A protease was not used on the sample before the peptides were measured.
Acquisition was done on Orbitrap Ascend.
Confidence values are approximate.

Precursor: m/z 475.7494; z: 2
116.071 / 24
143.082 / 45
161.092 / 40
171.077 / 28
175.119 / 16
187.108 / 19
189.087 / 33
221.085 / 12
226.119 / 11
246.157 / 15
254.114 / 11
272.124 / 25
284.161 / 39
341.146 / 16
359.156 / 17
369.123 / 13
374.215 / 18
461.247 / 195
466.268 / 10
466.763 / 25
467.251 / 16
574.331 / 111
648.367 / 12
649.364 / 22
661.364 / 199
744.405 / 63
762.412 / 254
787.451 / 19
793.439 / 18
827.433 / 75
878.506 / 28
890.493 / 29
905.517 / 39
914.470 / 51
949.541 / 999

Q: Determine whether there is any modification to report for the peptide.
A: None to report.

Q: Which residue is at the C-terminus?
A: Arginine, i.e. R.

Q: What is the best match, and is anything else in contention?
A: STTSISQAR [99%]

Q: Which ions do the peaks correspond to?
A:
  175.12 y1 +R
  246.16 y2 +A
  374.22 y3 +Q
  461.25 y4 +S
  574.33 y5 +I
  661.36 y6 +S
  762.41 y7 +T
  189.09 b2 +ST
  744.41 y7-H2O
  171.08 b2-H2O
  272.12 b3-H2O
  359.16 b4-H2O
  161.09 a2

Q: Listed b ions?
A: b2.